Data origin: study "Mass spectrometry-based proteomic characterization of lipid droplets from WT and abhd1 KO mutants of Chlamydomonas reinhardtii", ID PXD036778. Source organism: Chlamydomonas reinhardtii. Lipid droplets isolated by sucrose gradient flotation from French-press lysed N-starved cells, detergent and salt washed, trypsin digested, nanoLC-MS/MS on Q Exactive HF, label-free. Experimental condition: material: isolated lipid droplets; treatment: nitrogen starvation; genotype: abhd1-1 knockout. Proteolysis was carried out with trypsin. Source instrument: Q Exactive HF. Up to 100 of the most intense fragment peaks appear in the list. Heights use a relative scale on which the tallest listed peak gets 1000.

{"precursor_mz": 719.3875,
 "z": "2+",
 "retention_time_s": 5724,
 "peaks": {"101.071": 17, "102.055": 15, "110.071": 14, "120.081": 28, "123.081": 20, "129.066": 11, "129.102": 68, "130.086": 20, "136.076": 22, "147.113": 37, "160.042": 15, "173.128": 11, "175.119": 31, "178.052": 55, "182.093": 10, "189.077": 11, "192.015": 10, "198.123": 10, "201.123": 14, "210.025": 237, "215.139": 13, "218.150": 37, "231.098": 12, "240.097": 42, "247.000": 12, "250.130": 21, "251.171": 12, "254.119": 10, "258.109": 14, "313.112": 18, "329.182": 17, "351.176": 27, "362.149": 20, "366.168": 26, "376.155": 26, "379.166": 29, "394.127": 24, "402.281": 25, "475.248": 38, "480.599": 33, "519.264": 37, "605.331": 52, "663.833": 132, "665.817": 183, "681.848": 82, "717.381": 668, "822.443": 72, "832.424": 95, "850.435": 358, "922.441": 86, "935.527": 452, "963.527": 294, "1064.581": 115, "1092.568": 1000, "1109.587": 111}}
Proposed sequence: ARELLSASLEQAK, carrying a sodium ion in place of a proton (+21.982 Da) at an undetermined site
P(correct): 0.90
Protein: Uncharacterized protein (CHLRE_09g405500v5, A0A2K3DF70); Organism: Chlamydomonas reinhardtii; Neutral mass: 1436.760 Da
Annotated peaks: 101.071 -> imm(Q), 102.055 -> imm(E), 129.102 -> y1-H2O, 130.086 -> y1-NH3, 147.113 -> y1, 201.123 -> y2-NH3, 218.150 -> y2, 240.097 -> internal-EQ-H2O, 258.109 -> internal-EQ, 329.182 -> y3-NH3, 351.176 -> a3, 362.149 -> b3-NH3, 379.166 -> b3, 475.248 -> y4, 605.331 -> b5, 822.443 -> a8, 832.424 -> b8-H2O, 850.435 -> b8, 935.527 -> a9, 963.527 -> b9, 1092.568 -> b10